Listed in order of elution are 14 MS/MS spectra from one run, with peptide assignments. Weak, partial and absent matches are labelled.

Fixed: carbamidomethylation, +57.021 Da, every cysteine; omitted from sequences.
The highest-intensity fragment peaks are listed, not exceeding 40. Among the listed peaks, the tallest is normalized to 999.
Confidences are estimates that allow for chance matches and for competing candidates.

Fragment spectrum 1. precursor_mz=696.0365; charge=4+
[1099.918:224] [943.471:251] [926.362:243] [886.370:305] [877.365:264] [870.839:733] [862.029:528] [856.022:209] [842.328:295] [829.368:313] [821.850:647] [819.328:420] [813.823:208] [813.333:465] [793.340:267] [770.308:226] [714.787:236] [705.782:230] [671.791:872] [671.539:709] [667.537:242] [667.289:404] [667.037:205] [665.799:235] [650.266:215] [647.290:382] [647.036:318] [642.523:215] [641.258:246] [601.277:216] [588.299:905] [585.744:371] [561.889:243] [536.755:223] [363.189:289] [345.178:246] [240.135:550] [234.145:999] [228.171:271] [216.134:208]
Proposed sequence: no confident match

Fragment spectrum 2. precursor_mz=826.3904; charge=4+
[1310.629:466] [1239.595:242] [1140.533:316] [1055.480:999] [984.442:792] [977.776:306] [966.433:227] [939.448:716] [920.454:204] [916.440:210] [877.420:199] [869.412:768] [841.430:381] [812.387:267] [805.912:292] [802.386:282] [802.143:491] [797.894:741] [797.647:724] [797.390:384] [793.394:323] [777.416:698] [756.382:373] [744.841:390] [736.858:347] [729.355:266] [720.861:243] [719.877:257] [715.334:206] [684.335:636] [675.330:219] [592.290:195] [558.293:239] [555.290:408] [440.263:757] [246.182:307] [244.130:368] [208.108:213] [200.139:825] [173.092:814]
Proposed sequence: TAAKGEATAERPGEAAVASSPS(+79.97)KANGQEN(+0.98)GHVK isolated at M+1
Conf.: highly likely
Alternative assignments: none found
Calculated mass: 3300.5372 Da | Bonds covered: 13 of 32 | Protein's organism: Mus musculus
Explained peaks:
m/z 173.092: b2
m/z 244.130: b3
m/z 246.182: y2
m/z 440.263: y4
m/z 555.290: y5
m/z 558.293: b6
m/z 684.335: y6
m/z 720.861: b15²⁺
m/z 756.382: b16²⁺
m/z 797.390: b17-NH3²⁺
m/z 797.894: b17-NH3²⁺+i
m/z 805.912: b17²⁺
m/z 812.387: y7
m/z 841.430: b18²⁺
m/z 869.412: y8
m/z 916.440: b28³⁺
m/z 966.433: y9-NH3

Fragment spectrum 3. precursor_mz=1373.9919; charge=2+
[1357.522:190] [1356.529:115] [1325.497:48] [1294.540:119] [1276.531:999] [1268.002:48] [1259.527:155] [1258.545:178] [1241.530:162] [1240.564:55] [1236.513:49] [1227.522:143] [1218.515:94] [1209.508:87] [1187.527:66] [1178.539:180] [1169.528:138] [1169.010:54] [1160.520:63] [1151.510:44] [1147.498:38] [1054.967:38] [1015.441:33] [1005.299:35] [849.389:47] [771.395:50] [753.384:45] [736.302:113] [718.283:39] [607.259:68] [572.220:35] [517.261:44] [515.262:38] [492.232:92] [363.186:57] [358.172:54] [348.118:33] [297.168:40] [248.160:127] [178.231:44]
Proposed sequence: KNDGVKESS(+79.97)ES(+79.97)T(+79.97)NT(+79.97)TIEDEDTK
Conf.: less likely
Alternative assignments: KNDGVKES(+79.97)S(+79.97)ES(+79.97)TNT(+79.97)TIEDEDTK (less likely); KNDGVKESS(+79.97)ES(+79.97)T(+79.97)NTT(+79.97)IEDEDTK (less likely); KNDGVKES(+79.97)S(+79.97)ES(+79.97)TNTT(+79.97)IEDEDTK (less likely)
Positional isomers that this scan does not fully resolve.
Explained peaks for the first candidate:
m/z 248.160: y2
m/z 358.172: b3
m/z 363.186: y3
m/z 492.232: y4
m/z 607.259: y5
m/z 718.283: y6-H2O
m/z 736.302: y6
m/z 753.384: b7-H2O
m/z 771.395: b7
m/z 849.389: y7
m/z 1147.498: y10-H3PO4

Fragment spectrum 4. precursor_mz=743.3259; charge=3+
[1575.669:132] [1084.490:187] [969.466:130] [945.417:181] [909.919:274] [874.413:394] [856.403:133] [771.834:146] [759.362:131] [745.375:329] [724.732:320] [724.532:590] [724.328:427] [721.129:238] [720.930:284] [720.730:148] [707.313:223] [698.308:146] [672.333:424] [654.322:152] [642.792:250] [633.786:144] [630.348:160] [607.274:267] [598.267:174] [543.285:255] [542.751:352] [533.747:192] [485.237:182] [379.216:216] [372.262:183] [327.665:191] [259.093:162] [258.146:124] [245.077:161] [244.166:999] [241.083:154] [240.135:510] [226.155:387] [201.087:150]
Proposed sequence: EEEEVGFDWSDRNTNMAAK
Conf.: less likely
Alternative assignments: none found
Explained peaks:
m/z 241.083: b2-H2O
m/z 259.093: b2
m/z 856.403: y15²⁺

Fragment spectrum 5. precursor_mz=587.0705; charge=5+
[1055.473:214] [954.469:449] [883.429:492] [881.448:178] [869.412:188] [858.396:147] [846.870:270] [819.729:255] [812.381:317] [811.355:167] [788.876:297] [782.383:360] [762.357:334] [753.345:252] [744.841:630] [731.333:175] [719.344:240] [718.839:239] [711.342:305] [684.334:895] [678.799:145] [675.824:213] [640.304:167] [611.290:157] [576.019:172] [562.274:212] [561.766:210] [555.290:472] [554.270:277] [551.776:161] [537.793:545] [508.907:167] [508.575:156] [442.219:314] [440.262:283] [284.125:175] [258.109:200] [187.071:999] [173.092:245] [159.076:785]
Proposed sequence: GEATAERPGEAAVAS(+79.97)SPSKANGQEN(+0.98)GHVK isolated at M+1
Conf.: about even
Alternative assignments: none found
Explained peaks:
m/z 159.076: a2
m/z 173.092: internal-AT
m/z 187.071: b2
m/z 258.109: b3
m/z 284.125: internal-PGE
m/z 440.262: y4
m/z 555.290: y5
m/z 561.766: b12-H2O²⁺
m/z 684.334: y6
m/z 718.839: y14-NH3²⁺
m/z 719.344: y14-NH3²⁺+i
m/z 869.412: b9

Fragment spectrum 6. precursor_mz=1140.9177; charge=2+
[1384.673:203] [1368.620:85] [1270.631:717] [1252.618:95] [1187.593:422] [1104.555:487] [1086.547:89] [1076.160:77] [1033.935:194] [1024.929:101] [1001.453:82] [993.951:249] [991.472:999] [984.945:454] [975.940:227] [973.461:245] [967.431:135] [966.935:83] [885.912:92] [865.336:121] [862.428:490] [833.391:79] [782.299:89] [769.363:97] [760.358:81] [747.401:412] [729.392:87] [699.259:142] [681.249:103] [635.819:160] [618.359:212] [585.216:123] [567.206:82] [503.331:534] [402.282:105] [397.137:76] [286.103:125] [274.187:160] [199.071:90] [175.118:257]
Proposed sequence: ESS(+79.97)ES(+79.97)TNTT(+79.97)IEDEDTKVR
Conf.: less likely
Alternative assignments: ESS(+79.97)EST(+79.97)NTT(+79.97)IEDEDTKVR (less likely); ESSES(+79.97)T(+79.97)NTT(+79.97)IEDEDTKVR (less likely); ES(+79.97)SES(+79.97)TNTT(+79.97)IEDEDTKVR (less likely)
Positional isomers that this scan does not fully resolve.
Explained peaks for the first candidate:
m/z 175.118: y1
m/z 199.071: b2-H2O
m/z 274.187: y2
m/z 286.103: b3-H3PO4
m/z 402.282: y3
m/z 503.331: y4
m/z 618.359: y5
m/z 729.392: y6-H2O
m/z 747.401: y6
m/z 862.428: y7
m/z 973.461: y8-H2O
m/z 991.472: y8
m/z 1086.547: y9-H2O
m/z 1104.555: y9
m/z 1187.593: y10-H3PO4

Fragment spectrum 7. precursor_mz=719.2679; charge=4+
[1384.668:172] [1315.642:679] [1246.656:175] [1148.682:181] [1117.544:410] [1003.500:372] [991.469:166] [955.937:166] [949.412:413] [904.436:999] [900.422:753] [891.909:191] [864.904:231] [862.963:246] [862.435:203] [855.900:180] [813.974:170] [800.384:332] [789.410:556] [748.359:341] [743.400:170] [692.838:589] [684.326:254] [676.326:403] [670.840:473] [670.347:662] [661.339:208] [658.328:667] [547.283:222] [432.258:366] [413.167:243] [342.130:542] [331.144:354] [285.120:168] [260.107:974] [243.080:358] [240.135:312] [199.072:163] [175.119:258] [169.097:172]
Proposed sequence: not identified

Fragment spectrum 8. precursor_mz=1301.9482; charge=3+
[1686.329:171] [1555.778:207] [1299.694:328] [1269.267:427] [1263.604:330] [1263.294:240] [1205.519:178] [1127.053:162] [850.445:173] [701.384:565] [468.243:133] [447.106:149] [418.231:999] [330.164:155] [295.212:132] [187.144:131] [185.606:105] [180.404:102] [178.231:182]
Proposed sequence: TIDLGAAAHYTGDKAS(+79.97)PDQNASTHTPQSSAKPSVPSSK isolated at M+1
Conf.: less likely
Alternative assignments: TIDLGAAAHYTGDKASPDQNASTHT(+79.97)PQSSAKPSVPSSK isolated at M+1 (less likely); TIDLGAAAHYTGDKASPDQNAS(+79.97)THTPQSSAKPSVPSSK isolated at M+1 (less likely)
Positional isomers that this scan does not fully resolve.
Explained peaks for the first candidate:
m/z 187.144: a2
m/z 330.164: b3
m/z 418.231: y4
m/z 701.384: y7
m/z 850.445: b9
m/z 1299.694: y13

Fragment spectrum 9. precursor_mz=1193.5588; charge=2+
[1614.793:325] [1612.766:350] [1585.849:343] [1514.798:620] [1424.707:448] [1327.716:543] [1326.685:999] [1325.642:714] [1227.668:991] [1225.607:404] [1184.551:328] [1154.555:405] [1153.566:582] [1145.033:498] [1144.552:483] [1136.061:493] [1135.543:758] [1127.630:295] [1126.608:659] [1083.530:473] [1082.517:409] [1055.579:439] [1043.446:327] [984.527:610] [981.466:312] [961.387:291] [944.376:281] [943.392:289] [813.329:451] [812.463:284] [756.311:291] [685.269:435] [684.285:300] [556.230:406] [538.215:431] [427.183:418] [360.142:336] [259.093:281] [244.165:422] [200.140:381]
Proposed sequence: QVDTEEAGMVTAATASNVKAS(+79.97)PK isolated at M+1
Conf.: highly likely
Alternative assignments: none found
Calculated mass: 2384.0931 Da | Bonds covered: 7 of 22 | Protein's organism: Mus musculus
Explained peaks:
m/z 200.140: a2
m/z 244.165: y2
m/z 259.093: internal-EE
m/z 427.183: b4-NH3
m/z 556.230: b5-NH3
m/z 684.285: b6-H2O
m/z 685.269: b6-NH3
m/z 756.311: b7-NH3
m/z 812.463: y8-H3PO4
m/z 813.329: b8-NH3
m/z 961.387: b9
m/z 981.466: y9
m/z 1055.579: y11-H3PO4
m/z 1082.517: y10
m/z 1126.608: y12-H3PO4
m/z 1135.543: y11-H2O
m/z 1153.566: y11
m/z 1227.668: y13-H3PO4
m/z 1325.642: y13
m/z 1424.707: y14
m/z 1514.798: y16-H3PO4
m/z 1612.766: y16

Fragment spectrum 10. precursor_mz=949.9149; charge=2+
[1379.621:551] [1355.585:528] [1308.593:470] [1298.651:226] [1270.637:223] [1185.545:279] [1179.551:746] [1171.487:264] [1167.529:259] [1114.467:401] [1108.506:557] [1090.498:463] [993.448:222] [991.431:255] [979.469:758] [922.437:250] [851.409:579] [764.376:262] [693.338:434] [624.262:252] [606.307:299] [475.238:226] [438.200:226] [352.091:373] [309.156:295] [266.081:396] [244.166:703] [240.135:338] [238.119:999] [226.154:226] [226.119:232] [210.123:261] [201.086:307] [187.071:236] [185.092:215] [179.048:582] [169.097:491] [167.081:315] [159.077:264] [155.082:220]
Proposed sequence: PSS(+79.97)PAAEAEGASASSTSSPK
Conf.: highly likely
Alternative assignments: none found
Calculated mass: 1897.7942 Da | Bonds covered: 13 of 19 | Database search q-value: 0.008 | Protein's organism: Mus musculus
Explained peaks:
m/z 159.077: internal-AS
m/z 167.081: b2-H2O
m/z 169.097: internal-PA
m/z 185.092: b2
m/z 187.071: internal-EG
m/z 201.086: internal-AE
m/z 226.154: y2-H2O
m/z 240.135: internal-PAA
m/z 244.166: y2
m/z 352.091: b3
m/z 606.307: y6
m/z 693.338: y7
m/z 764.376: y8
m/z 851.409: y9
m/z 922.437: y10
m/z 979.469: y11
m/z 1090.498: y12-H2O
m/z 1108.506: y12
m/z 1179.551: y13
m/z 1308.593: y14
m/z 1379.621: y15

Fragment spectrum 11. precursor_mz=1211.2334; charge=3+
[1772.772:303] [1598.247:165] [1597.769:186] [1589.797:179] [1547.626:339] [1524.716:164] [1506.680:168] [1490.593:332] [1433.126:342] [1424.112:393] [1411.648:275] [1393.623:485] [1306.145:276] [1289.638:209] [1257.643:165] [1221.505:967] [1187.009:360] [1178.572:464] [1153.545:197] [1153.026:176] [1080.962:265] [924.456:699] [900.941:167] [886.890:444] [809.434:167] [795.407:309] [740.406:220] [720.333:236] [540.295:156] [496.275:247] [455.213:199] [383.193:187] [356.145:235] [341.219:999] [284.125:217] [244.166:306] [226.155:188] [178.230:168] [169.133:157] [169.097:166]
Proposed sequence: GAVIRQN(+0.98)S(+79.97)DPTSEGPGPSPNPPSWVRPDNEAPPK
Conf.: about even
Alternative assignments: GAVIRQ(+0.98)NS(+79.97)DPTSEGPGPSPNPPSWVRPDNEAPPK (less likely)
Explained peaks for the first candidate:
m/z 226.155: y2-H2O
m/z 244.166: y2
m/z 284.125: internal-EGP
m/z 341.219: b4
m/z 740.406: b7
m/z 795.407: y14²⁺
m/z 809.434: b8-H3PO4
m/z 924.456: b9-H3PO4
m/z 1178.572: parent-H3PO4³⁺
m/z 1589.797: y14

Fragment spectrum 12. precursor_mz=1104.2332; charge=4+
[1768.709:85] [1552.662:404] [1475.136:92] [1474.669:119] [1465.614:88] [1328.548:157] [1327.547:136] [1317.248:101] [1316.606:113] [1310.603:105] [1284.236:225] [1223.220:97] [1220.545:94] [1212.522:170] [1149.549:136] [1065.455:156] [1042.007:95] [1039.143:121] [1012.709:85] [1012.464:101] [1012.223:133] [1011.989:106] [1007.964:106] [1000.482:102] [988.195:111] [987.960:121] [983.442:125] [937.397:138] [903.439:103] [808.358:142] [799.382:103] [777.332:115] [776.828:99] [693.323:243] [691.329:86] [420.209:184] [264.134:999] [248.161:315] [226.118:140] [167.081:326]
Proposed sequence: MASPPPSGPPSAAHTPFHQS(+79.97)PVEEKSEPQDFQEDSWGDTK isolated at M+1
Conf.: about even
Alternative assignments: MAS(+79.97)PPPSGPPSAAHTPFHQSPVEEKSEPQDFQEDSWGDTK isolated at M+1 (less likely); MASPPPSGPPSAAHT(+79.97)PFHQSPVEEKSEPQDFQEDSWGDTK isolated at M+1 (less likely); MASPPPSGPPSAAHTPFHQ(+0.98)S(+79.97)PVEEKSEPQDFQEDSWGDTK (less likely)
Explained peaks for the first candidate:
m/z 248.161: y2
m/z 420.209: y4
m/z 693.323: y6
m/z 776.828: y13²⁺
m/z 777.332: y13²⁺+i
m/z 808.358: y7
m/z 937.397: y8
m/z 1065.455: y9
m/z 1212.522: y10
m/z 1327.547: y11
m/z 1328.548: y11+i
m/z 1465.614: y24²⁺
m/z 1552.662: y13

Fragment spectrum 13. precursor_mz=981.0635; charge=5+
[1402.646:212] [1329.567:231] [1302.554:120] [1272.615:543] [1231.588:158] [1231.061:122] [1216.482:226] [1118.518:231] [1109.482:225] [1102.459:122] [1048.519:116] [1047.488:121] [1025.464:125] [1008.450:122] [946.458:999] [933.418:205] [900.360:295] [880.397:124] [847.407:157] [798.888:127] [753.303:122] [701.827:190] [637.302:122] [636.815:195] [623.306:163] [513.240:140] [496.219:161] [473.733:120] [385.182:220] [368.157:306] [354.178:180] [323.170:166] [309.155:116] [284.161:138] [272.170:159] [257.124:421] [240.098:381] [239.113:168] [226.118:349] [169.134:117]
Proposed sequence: unidentified

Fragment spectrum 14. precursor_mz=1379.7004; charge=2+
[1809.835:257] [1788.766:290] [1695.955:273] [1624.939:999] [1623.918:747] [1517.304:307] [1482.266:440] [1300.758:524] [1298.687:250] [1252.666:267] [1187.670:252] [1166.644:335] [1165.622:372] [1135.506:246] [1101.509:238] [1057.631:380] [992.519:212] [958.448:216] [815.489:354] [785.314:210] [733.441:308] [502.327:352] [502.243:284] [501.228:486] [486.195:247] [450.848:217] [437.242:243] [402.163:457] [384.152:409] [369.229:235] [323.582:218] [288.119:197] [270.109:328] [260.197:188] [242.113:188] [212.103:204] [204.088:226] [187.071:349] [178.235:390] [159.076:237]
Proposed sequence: DATNVGDEGGFAPNILEN(+0.98)KEALELLK
Conf.: less likely
Alternative assignments: DATNVGDEGGFAPN(+0.98)ILENKEALELLK (less likely)
Positional isomers that this scan does not fully resolve.
Explained peaks for the first candidate:
m/z 159.076: a2
m/z 187.071: b2
m/z 212.103: internal-PN
m/z 260.197: y2
m/z 270.109: b3-H2O
m/z 288.119: b3
m/z 384.152: b4-H2O
m/z 402.163: b4
m/z 501.228: b5
m/z 502.327: y4
m/z 815.489: y7
m/z 1187.670: y10
m/z 1300.758: y11
m/z 1624.939: y14
m/z 1695.955: y15

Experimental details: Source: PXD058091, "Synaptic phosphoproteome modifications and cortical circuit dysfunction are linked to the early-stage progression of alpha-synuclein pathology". Derived from Mus musculus. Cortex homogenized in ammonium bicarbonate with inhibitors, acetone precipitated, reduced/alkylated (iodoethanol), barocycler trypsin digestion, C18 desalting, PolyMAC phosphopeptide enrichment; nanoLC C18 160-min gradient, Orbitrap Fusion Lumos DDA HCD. Sample details: strain: C57; material: sensorimotor cortex homogenate; treatment: monomeric alpha-synuclein (control); time: 3 months post-injection; extract: phosphopeptide enrichment (PolyMAC). Digested with trypsin. Instrument used: Orbitrap Fusion Lumos. Fragmentation used: HCD.